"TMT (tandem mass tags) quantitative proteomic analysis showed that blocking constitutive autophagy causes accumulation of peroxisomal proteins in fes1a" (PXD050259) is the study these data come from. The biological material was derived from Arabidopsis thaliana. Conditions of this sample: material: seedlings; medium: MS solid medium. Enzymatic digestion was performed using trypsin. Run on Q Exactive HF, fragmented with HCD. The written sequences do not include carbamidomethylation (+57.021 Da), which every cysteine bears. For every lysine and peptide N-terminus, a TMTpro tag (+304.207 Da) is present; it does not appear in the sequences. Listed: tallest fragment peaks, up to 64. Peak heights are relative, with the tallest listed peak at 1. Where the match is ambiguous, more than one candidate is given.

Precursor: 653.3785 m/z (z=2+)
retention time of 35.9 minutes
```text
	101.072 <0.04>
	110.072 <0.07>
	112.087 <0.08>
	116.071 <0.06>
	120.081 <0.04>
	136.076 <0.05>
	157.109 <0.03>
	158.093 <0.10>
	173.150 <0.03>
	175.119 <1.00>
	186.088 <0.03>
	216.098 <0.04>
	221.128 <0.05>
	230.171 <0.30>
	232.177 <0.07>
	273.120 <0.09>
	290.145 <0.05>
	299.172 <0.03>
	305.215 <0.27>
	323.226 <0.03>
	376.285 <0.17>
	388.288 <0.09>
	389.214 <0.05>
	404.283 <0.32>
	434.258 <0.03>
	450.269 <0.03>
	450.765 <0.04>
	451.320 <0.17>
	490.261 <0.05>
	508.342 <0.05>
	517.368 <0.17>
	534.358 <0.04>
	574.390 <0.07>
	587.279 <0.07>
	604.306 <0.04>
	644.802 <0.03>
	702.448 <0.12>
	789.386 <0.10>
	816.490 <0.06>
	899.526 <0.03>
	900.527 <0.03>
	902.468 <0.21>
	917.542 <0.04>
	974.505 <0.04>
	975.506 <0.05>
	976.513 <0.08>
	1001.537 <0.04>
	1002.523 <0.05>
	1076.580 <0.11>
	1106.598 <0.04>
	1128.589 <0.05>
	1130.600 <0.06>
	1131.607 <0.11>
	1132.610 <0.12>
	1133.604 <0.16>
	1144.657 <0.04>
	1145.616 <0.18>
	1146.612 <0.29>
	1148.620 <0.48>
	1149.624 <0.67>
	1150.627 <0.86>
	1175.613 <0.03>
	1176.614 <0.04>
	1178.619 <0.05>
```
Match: VLGQNTVDR
Match confidence: 0.99
Next best: none
Theoretical neutral mass: 1304.7373 Da
Matched intensity: 40%
Fragment annotation: 101.072: imm Q, 112.087: imm R-NH3, 157.109: y1-H2O, 158.093: y1-NH3, 175.119: y1, 273.120: y2-NH3, 290.145: y2, 299.172: int LGQ, 305.215: tag ion, 376.285: a1, 389.214: y3, 404.283: b1, 490.261: y4, 517.368: b2, 574.390: b3, 587.279: y5-NH3, 604.306: y5, 702.448: b4, 789.386: y7, 816.490: b5, 899.526: b6-H2O, 900.527: b6-H2O M+1, 902.468: y8, 917.542: b6